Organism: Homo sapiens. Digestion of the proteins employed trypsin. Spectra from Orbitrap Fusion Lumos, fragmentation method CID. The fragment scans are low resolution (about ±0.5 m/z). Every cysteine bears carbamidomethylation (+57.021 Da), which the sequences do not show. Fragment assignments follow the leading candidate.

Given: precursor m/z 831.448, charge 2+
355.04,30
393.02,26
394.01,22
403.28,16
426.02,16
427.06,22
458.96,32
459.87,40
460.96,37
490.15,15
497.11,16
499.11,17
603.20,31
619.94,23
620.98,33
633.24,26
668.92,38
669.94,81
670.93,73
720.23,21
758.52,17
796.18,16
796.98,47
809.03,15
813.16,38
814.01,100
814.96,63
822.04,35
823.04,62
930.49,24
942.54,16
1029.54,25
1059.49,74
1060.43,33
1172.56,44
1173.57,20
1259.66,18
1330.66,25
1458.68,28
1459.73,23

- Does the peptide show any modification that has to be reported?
  No, none.

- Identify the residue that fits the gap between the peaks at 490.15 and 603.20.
  gap=113.05; residue=leucine or isoleucine (L/I); residue mass=113.08

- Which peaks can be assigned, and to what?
  403.28 [y4]; 490.15 [y5]; 603.20 [y6]; 633.24 [b5]; 720.23 [b6]; 758.52 [b14^2+]; 822.04 [precursor-18^2+]; 930.49 [b8]; 942.54 [y9]; 1029.54 [y10]; 1059.49 [b9]; 1060.43 [b9 isotope]; 1172.56 [b10]; 1173.57 [b10 isotope]; 1259.66 [b11]; 1330.66 [b12]; 1458.68 [b13]; 1459.73 [b13 isotope]

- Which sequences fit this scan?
  RVTFESPLELSAQGK, probability 99%

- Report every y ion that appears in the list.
  y4, y5, y6, y9 and y10.

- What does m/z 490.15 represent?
  What appears at m/z 490.15 is y5, namely the last 5 residues (SAQGK), charge 1+.

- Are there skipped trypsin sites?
  Yes, 1; the enzyme did not cut after R1.